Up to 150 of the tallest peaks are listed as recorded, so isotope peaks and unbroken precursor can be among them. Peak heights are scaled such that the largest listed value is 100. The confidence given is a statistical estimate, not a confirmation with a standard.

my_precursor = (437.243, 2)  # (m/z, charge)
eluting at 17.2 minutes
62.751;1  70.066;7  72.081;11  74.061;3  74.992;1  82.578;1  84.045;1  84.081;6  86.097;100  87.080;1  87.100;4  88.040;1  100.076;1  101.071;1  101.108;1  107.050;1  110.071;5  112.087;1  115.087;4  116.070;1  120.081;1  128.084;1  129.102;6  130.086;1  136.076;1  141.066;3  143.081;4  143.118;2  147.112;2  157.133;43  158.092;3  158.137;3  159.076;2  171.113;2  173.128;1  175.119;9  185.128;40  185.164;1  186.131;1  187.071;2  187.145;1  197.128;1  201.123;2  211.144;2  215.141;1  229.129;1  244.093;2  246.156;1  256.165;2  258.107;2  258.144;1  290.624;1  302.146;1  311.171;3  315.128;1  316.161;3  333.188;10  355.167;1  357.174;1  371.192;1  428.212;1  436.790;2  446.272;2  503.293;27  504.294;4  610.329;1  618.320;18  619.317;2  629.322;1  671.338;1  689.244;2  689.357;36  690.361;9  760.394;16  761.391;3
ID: LAADGISAR
Est. probability: 99%
Modified residues: none
Chemical formula: C36H64N12O13
Monoisotopic mass: 872.4716 Da
Matched intensity: 83%
Backbone bonds with an ion: 8 of 8
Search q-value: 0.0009
From protein: Transketolase, pyridine binding domain protein (HMP0721_1322, E6MH37)
Residues: 210-218
Protein's organism: Pseudoramibacter alactolyticus
Stretches of unproven order: none
Explained peaks:
y1	175.119
y2	246.156
y3	333.188
y4	446.272
y5	503.293
y6	618.320
y7	689.357
y8	760.394
b2	185.128
b3	256.165
b4	371.192
b5	428.212
y1-NH3	158.092
y2-NH3	229.129
y3-NH3	316.161
a2	157.133
int(AA-CO)	115.087
int(SA-H2O)	141.066
int(AA)	143.081
int(GI-CO)	143.118
int(SA)	159.076
int(GI)	171.113
int(IS-CO)	173.128
int(AD)	187.071
int(IS)	201.123
int(ADG)	244.093
int(AAD)	258.107
int(GIS)	258.144
int(AADG)	315.128
int(ADGI)	357.174
L/I immonium	86.097
D immonium	88.040
R-NH3 immonium	112.087
L/I immonium isotope	87.100
a2 isotope	158.137
b2 isotope	186.131
y5 isotope	504.294
y7 isotope	690.361
y8 isotope	761.391

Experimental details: Organisms in this study: Anaerostipes caccae and Pseudoramibacter alactolyticus. Sample conditions: material: cells; time: mid-exponential phase. Protein cleavage by trypsin. Peptides were fragmented with HCD and the spectra were recorded on Q Exactive.